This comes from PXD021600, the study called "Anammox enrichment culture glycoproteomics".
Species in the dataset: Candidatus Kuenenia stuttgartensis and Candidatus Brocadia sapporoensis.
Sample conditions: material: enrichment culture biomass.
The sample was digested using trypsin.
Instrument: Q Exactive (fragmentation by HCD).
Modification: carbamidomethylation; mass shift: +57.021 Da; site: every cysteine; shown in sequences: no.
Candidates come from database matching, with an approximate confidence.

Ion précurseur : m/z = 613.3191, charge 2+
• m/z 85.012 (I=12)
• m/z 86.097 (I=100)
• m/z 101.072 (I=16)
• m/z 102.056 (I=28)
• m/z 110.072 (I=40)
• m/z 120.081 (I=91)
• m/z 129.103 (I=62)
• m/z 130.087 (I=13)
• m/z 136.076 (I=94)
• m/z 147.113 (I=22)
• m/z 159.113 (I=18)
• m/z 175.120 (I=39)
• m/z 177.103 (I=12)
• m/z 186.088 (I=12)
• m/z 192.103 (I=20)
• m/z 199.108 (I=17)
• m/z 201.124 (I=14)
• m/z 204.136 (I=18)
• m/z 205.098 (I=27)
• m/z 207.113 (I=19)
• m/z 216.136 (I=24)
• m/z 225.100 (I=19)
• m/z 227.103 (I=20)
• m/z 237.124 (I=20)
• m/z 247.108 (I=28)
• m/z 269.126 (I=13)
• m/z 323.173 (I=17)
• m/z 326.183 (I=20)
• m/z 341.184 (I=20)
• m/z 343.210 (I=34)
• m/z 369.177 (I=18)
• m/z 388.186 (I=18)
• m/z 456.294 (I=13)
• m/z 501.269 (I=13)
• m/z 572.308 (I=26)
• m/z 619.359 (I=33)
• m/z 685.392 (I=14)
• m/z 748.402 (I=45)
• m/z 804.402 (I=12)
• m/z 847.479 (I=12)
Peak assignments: 175.120 -> y1, 343.210 -> y3, 456.294 -> y4, 619.359 -> y5, 748.402 -> y6, 847.479 -> y7, 205.098 -> b2, 326.183 -> y3-NH3, 177.103 -> a2, 86.097 -> L/I immonium, 102.056 -> E immonium, 120.081 -> F immonium, 136.076 -> Y immonium
Sequence: FGSSVEYIPAR
Assignment confidence: 0.99
Other candidates: none in contention
Modified residues: none
Elemental formula: C56H84N14O17
Calculated mass: 1224.6139 Da
Precursor error: +8.0 ppm
Matched intensity: 50%
Backbone bonds with an ion: 7 of 10
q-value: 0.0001
Protein match: Bifunctional chorismate mutase/prephenate dehydratase (pheA, Q1Q4R8)
Location: 106-116
Observed mass: 1224.624 Da
Order not fixed by the main ion series: F1-G2, P9-A10